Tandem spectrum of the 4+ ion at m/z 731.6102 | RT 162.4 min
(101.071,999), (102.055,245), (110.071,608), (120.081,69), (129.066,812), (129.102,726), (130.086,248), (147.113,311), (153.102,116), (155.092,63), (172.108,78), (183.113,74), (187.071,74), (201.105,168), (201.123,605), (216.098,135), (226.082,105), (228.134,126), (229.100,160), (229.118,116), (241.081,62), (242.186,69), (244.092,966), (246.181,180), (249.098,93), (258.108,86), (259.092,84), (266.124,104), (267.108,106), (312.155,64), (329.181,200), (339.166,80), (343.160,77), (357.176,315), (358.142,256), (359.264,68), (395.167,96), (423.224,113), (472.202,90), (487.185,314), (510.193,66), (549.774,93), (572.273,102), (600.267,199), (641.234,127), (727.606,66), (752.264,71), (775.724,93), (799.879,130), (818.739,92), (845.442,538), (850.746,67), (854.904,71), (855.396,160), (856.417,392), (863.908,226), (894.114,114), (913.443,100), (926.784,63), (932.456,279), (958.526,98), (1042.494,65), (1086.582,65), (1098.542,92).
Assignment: GADINELKQEVQMDEHQIPMEELVK
Probability correct: 99%
Error: +0.5 ppm
Share of listed intensity explained: 90%
Cleavages seen: 13 of 24
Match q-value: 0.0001
Protein's organism: Brugia malayi
What each peak is:
(101.071,999) (a(2)), (102.055,245) (Imm-E), (110.071,608) (Imm-H), (120.081,69) (unassigned), (129.066,812) (b(2)), (129.102,726) (y(1)-H2O), (130.086,248) (y(1)-NH3), (147.113,311) (y(1)), (153.102,116) (unassigned), (155.092,63) (unassigned), (172.108,78) (unassigned), (183.113,74) (unassigned), (187.071,74) (AD internal), (201.105,168) (PM-CO internal), (201.123,605) (DI-CO internal), (216.098,135) (a(3)), (226.082,105) (b(3)-H2O), (228.134,126) (IN internal), (229.100,160) (PM internal), (229.118,116) (DI internal), (241.081,62) (EE-H2O internal), (242.186,69) (LK internal), (244.092,966) (b(3)), (246.181,180) (y(2)), (249.098,93) (EH-H2O internal), (258.108,86) (QE internal), (259.092,84) (EE internal), (266.124,104) (HQ internal), (267.108,106) (EH internal), (312.155,64) (unassigned), (329.181,200) (a(4)), (339.166,80) (b(4)-H2O), (343.160,77) (DIN internal), (357.176,315) (b(4)), (358.142,256) (PME internal), (359.264,68) (y(3)), (395.167,96) (EHQ internal), (423.224,113) (y(7)++), (472.202,90) (DINE internal), (487.185,314) (PMEE internal), (510.193,66) (DEHQ internal), (549.774,93) (b(10)++), (572.273,102) (unassigned), (600.267,199) (b(6)), (641.234,127) (unassigned), (727.606,66) (unassigned), (752.264,71) (unassigned), (775.724,93) (unassigned), (799.879,130) (y(13)++), (818.739,92) (unassigned), (845.442,538) (y(7)), (850.746,67) (unassigned), (854.904,71) (y(14)-H2O++), (855.396,160) (y(14)-NH3++), (856.417,392) (y(21)+++), (863.908,226) (y(14)++), (894.114,114) (y(22)+++), (913.443,100) (y(15)++), (926.784,63) (unassigned), (932.456,279) (y(23)+++), (958.526,98) (y(8)), (1042.494,65) (unassigned), (1086.582,65) (y(9)), (1098.542,92) (b(10)).

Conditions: Source species: Brugia malayi. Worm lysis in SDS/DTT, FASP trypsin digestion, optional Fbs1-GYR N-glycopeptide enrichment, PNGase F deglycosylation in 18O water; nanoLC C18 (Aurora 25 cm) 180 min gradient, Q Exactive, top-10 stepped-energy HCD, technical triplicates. Recorded for this sample: material: whole worms; time: adult male; treatment: PNGase F deglycosylation in 18O water; extract: total tryptic peptides (no enrichment). Digestion of the proteins employed trypsin. The mass spectrometer used for acquisition was Q Exactive.